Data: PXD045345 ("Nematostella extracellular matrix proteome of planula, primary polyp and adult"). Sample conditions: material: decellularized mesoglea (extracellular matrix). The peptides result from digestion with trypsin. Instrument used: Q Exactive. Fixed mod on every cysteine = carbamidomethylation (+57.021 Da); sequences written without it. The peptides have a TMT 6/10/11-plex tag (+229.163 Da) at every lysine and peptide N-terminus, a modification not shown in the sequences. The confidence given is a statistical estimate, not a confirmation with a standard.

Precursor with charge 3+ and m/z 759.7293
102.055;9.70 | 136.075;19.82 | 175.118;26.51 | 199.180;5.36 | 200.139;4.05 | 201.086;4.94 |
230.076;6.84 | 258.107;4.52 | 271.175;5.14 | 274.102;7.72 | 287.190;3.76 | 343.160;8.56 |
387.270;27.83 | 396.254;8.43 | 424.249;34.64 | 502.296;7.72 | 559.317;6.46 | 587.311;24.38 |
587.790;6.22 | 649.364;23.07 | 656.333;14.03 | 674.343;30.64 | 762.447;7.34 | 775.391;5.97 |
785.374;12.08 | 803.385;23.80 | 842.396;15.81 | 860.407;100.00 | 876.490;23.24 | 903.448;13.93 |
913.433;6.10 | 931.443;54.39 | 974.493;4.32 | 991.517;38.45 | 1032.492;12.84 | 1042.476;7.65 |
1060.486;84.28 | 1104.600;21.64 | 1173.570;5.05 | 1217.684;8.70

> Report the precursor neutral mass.
The value is 2276.166 Da, the product of (m/z − 1.00728) and 3.

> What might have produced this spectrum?
GHYSEGAELIDNIFDVLR
Estimated confidence: high, 99%
Close rivals: n/a

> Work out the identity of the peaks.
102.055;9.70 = immonium E | 136.075;19.82 = immonium Y | 175.118;26.51 = y1+ | 199.180;5.36 = unknown | 200.139;4.05 = unknown | 201.086;4.94 = internal AE |
230.076;6.84 = internal DN | 258.107;4.52 = internal EGA | 271.175;5.14 = y2-NH3+ | 274.102;7.72 = internal SEG | 287.190;3.76 = b1+ | 343.160;8.56 = internal IDN |
387.270;27.83 = y3+ | 396.254;8.43 = a2+ | 424.249;34.64 = b2+ | 502.296;7.72 = y4+ | 559.317;6.46 = a3+ | 587.311;24.38 = b3+ |
587.790;6.22 = unknown | 649.364;23.07 = y5+ | 656.333;14.03 = b4-H2O+ | 674.343;30.64 = b4+ | 762.447;7.34 = y6+ | 775.391;5.97 = a5+ |
785.374;12.08 = b5-H2O+ | 803.385;23.80 = b5+ | 842.396;15.81 = b6-H2O+ | 860.407;100.00 = b6+ | 876.490;23.24 = y7+ | 903.448;13.93 = a7+ |
913.433;6.10 = b7-H2O+ | 931.443;54.39 = b7+ | 974.493;4.32 = y8-NH3+ | 991.517;38.45 = y8+ | 1032.492;12.84 = a8+ | 1042.476;7.65 = b8-H2O+ |
1060.486;84.28 = b8+ | 1104.600;21.64 = y9+ | 1173.570;5.05 = b9+ | 1217.684;8.70 = y10+

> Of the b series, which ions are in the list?
b1, b2, b3, b4, b5, b6, b7, b8 and b9.